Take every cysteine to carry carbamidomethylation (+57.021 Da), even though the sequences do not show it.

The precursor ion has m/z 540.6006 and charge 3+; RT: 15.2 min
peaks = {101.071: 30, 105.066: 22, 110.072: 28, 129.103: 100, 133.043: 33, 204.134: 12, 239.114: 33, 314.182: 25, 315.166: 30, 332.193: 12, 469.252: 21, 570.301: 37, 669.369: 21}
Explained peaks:
204.134 y2
332.193 y3
469.252 y4
570.301 y5
669.369 y6
129.103 y1-H2O
314.182 y3-H2O
315.166 y3-NH3
101.071 immonium Q
110.072 immonium H
133.043 immonium C(cam)
Likeliest peptide: KSSSSVSCQVTHQGK (0.90)
PTMs: only the fixed ones
Molecular formula: C64H110N22O25S
Matched intensity: 86%
Cleavages seen: 5 of 14
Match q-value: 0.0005
Source protein: Immmunoglobulin lambda light chain variable region (IGL, A0A0A1E6M0)
Neutral mass: 1618.780 Da
Specificity: one end was not made by the enzyme
Stretches of unproven order: K1-Q9, G14-K15

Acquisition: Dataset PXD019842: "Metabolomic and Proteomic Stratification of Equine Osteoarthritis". Sampled organism(s): Equus caballus. Synovial fluid treated with hyaluronidase and filtered; native or ProteoMiner-depleted; trypsin (plus Lys-C for depleted) digestion; nanoLC Q Exactive, 60, 90 or 120 min gradients. The proteins had been digested by trypsin. Mass spectrometer: Q Exactive.